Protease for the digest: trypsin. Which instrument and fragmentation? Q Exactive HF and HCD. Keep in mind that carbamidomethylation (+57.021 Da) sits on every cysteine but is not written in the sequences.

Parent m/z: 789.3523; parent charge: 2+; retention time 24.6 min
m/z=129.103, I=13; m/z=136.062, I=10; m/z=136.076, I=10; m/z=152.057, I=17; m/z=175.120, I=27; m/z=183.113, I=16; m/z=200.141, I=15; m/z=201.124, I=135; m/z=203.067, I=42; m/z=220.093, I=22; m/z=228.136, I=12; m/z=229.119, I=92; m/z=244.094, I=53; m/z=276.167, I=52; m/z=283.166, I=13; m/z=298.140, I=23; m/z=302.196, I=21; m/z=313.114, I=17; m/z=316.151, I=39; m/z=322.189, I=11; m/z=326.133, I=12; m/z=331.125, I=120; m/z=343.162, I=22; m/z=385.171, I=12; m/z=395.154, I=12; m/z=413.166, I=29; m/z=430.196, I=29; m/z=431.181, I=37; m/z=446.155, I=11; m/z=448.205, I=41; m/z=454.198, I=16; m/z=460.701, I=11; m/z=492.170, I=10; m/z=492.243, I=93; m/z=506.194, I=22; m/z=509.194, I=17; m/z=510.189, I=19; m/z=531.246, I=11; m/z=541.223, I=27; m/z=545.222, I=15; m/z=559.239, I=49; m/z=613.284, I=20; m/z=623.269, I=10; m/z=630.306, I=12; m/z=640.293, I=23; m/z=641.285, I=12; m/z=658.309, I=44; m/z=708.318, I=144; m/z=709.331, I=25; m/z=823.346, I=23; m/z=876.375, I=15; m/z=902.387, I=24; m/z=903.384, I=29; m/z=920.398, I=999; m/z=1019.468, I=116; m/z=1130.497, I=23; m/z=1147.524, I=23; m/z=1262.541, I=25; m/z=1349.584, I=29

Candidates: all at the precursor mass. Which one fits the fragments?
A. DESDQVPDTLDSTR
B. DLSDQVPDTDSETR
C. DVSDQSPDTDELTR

B, DLSDQVPDTDSETR. Matched b and y ions stand at 2 for A, 15 for B and 3 for C.

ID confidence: 99%
What each peak is:
175.120  y1
200.141  int. QV-CO
201.124  a2
203.067  int. SD
228.136  int. QV
229.119  b2
244.094  int. DQ
276.167  y2
298.140  b3-H2O
313.114  int. SDQ-H2O
316.151  b3
331.125  int. SDQ
343.162  int. DQV
413.166  b4-H2O
430.196  int. SDQV
431.181  b4
460.701  y8++
492.243  y4
531.246  a5
541.223  b5-H2O
559.239  b5
623.269  y11-NH3++
640.293  b6-H2O
641.285  b6-NH3
658.309  b6
708.318  y6
823.346  y7
902.387  y8-H2O
920.398  y8
1019.468  y9
1130.497  y10-NH3
1147.524  y10
1349.584  y12